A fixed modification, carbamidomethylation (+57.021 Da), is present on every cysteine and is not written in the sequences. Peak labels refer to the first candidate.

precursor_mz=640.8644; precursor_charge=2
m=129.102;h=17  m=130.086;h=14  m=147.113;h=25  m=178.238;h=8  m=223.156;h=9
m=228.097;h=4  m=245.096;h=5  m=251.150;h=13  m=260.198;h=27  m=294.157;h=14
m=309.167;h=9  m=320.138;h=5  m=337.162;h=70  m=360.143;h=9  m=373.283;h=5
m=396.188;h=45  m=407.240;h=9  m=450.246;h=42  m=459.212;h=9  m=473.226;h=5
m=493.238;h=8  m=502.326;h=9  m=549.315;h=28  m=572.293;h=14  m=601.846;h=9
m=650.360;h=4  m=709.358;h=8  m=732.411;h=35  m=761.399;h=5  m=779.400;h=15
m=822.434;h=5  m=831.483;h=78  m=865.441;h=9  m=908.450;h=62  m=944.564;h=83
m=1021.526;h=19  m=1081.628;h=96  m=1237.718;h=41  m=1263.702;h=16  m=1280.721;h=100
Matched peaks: 147.113: y1, 260.198: y2, 373.283: y3, 502.326: y4, 732.411: y6, 831.483: y7, 944.564: y8, 1081.628: y9, 337.162: b3, 450.246: b4, 549.315: b5, 650.360: b6, 779.400: b7, 908.450: b8, 1021.526: b9, 129.102: y1-H2O, 130.086: y1-NH3, 407.240: y7-H2O(2+), 761.399: b7-H2O, 309.167: a3, 1280.721: p, 223.156: int. HL-CO, 251.150: int. HL, 360.143: int. TEE, 459.212: int. VTEE, 473.226: int. TEEI
Proposed peptides:
1) (carb)-GVHLVTEEILK (0.85)
Elemental formula: C57H97N15O18 | Explained intensity: 81% | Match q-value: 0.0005 | Observed mass: 1279.714 Da | Residues the ladder does not order: G1-V2

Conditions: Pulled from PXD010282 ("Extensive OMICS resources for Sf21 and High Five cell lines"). The study's record names Spodoptera frugiperda and Trichoplusia ni. Experimental condition: strain: High Five; material: cells; extract: tryptic peptides, high pH reversed-phase prefractionated; method: MaxQuant Andromeda peak list, HCD FTMS. Protein cleavage by trypsin. Fragments with a clear isotope pattern were recalculated as singly charged ions.